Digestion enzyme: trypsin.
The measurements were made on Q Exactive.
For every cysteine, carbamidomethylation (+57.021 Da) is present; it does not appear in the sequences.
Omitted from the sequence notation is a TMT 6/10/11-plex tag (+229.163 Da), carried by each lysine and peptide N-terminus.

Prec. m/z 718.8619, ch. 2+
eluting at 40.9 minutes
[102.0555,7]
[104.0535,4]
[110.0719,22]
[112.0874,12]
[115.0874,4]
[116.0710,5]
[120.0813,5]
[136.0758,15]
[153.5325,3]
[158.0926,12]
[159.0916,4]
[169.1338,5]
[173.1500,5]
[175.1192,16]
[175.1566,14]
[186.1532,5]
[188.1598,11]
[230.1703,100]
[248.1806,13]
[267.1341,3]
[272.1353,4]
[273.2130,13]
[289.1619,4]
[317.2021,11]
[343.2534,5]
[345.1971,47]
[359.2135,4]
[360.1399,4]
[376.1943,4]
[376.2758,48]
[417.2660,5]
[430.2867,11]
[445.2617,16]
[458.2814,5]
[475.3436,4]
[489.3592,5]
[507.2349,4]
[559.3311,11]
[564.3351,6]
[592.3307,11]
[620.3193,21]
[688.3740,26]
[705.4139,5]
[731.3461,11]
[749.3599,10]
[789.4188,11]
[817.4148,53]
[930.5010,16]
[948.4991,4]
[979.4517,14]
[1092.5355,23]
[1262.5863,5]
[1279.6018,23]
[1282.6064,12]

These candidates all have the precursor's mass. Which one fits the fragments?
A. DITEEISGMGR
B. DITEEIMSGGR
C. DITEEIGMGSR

Final answer: B, DITEEIMSGGR. Matched ions (b and y): 12 for A, 14 for B and 12 for C.

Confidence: high
Interpreted peaks:
  102.0555 immonium E
  104.0535 immonium M
  112.0874 immonium R-NH3
  158.0926 y1-NH3
  175.1192 y1
  230.1703 tag ion
  272.1353 y3-NH3
  289.1619 y3
  317.2021 a1
  345.1971 b1
  360.1399 TEE internal
  376.1943 y4
  430.2867 a2
  458.2814 b2
  507.2349 y5
  559.3311 b3
  620.3193 y6
  688.3740 b4
  731.3461 y7-H2O
  749.3599 y7
  789.4188 a5
  817.4148 b5
  930.5010 b6
  979.4517 y9
  1092.5355 y10